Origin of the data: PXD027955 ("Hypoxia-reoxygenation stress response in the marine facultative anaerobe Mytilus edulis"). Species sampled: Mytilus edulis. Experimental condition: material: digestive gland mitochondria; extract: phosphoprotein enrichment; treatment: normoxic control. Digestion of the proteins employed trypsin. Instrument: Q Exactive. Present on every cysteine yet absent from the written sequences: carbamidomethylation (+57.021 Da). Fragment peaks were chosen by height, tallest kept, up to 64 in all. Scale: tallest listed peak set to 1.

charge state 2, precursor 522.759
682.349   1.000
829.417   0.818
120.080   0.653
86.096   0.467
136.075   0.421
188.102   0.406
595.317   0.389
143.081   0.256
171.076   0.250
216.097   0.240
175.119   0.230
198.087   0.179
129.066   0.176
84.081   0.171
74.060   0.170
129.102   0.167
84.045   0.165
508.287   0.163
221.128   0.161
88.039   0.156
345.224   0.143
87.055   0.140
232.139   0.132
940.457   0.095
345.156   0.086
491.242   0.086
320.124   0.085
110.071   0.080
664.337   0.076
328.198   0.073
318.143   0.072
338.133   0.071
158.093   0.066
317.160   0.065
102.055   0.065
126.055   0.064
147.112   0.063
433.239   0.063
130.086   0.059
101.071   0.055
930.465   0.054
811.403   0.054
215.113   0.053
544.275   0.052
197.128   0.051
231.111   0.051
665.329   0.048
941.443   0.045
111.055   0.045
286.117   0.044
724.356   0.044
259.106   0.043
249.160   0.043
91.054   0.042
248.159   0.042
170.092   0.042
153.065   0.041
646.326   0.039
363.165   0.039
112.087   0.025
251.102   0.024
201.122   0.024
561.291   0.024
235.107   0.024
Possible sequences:
1. NTFSKYER, probability 99%
Elemental formula: C46H69N13O15
Share of listed intensity explained: 60%
Bond coverage: 5 of 7
Measured neutral mass: 1043.503 Da
Peak assignments:
682.349   1.000 [y5]
829.417   0.818 [y6]
120.080   0.653 [Imm-F]
86.096   0.467 [n/a]
136.075   0.421 [Imm-Y]
188.102   0.406 [a2]
595.317   0.389 [y4]
143.081   0.256 [n/a]
171.076   0.250 [n/a]
216.097   0.240 [b2]
175.119   0.230 [y1]
198.087   0.179 [b2-H2O]
129.066   0.176 [n/a]
84.081   0.171 [Imm-K-NH3]
74.060   0.170 [Imm-T]
129.102   0.167 [n/a]
84.045   0.165 [Imm-E-H2O]
508.287   0.163 [n/a]
221.128   0.161 [n/a]
88.039   0.156 [n/a]
345.224   0.143 [n/a]
87.055   0.140 [a1]
232.139   0.132 [n/a]
940.457   0.095 [n/a]
345.156   0.086 [b3-H2O]
491.242   0.086 [n/a]
320.124   0.085 [n/a]
110.071   0.080 [n/a]
664.337   0.076 [y5-H2O]
328.198   0.073 [n/a]
318.143   0.072 [n/a]
338.133   0.071 [n/a]
158.093   0.066 [y1-NH3]
317.160   0.065 [n/a]
102.055   0.065 [Imm-E]
126.055   0.064 [n/a]
147.112   0.063 [n/a]
433.239   0.063 [n/a]
130.086   0.059 [n/a]
101.071   0.055 [n/a]
930.465   0.054 [y7]
811.403   0.054 [y6-H2O]
215.113   0.053 [n/a]
544.275   0.052 [n/a]
197.128   0.051 [n/a]
231.111   0.051 [n/a]
665.329   0.048 [y5-NH3]
941.443   0.045 [n/a]
111.055   0.045 [n/a]
286.117   0.044 [n/a]
724.356   0.044 [n/a]
259.106   0.043 [n/a]
249.160   0.043 [n/a]
91.054   0.042 [n/a]
248.159   0.042 [n/a]
170.092   0.042 [n/a]
153.065   0.041 [n/a]
646.326   0.039 [n/a]
363.165   0.039 [b3]
112.087   0.025 [Imm-R-NH3]
251.102   0.024 [n/a]
201.122   0.024 [n/a]
561.291   0.024 [n/a]
235.107   0.024 [FS internal]